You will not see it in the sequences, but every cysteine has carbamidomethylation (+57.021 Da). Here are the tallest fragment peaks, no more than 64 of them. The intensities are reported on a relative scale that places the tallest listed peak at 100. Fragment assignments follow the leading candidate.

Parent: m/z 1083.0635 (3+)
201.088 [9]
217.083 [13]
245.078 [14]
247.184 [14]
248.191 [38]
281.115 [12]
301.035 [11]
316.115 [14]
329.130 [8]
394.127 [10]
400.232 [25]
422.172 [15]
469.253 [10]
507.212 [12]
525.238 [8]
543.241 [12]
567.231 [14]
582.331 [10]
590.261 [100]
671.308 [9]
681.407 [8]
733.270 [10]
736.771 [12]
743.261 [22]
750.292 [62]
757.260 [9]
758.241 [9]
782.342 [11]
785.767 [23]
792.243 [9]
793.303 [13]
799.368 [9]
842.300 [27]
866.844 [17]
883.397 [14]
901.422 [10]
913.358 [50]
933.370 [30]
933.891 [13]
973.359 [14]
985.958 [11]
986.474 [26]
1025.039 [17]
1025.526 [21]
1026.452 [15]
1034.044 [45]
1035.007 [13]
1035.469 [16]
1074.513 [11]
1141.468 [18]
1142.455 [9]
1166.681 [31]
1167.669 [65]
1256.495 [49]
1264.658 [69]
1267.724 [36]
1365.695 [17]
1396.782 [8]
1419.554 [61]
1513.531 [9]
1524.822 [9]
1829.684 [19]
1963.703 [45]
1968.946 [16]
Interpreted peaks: y_3 +CDK 422.172, y_5 +PA 590.261, y_6 +C 750.292, y_7 +Y 913.358, y_9 +DL 1141.468, y_10 +D 1256.495, y_11 +Y 1419.554, b_2 +DE 245.078, b_13^2+ 758.241, y_6-NH3 733.270, a_2 217.083, DEA internal 316.115, CPA internal 329.130, YDD internal 394.127, LYDD internal 507.212
Candidates:
1. DEEDGKDS[Phospho]DEAEDAELYDDLYCPACDK (confidence 0.90)
Mods: phosphorylation on S8
Formula: C128H188N31O62PS2
Matched intensity: 33%
Bonds covered: 9 of 26
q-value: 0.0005
Protein: DnaJ homolog subfamily C member 21 (DNAJC21, Q5F1R6)
Position in protein: 295-321
Species: Homo sapiens
Measured neutral mass: 3246.169 Da
Order not shown by the fragments: D1-E2, E3-D13, A14-L16, D19-L20, P23-A24, C25-K27

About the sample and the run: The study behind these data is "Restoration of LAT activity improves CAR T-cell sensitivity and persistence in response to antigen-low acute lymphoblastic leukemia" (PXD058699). Origin (species): Homo sapiens. The peptides come from proteins digested with trypsin. The mass spectrometer used for acquisition was Q Exactive HF-X. Fragments with a clear isotope pattern were recalculated as singly charged ions.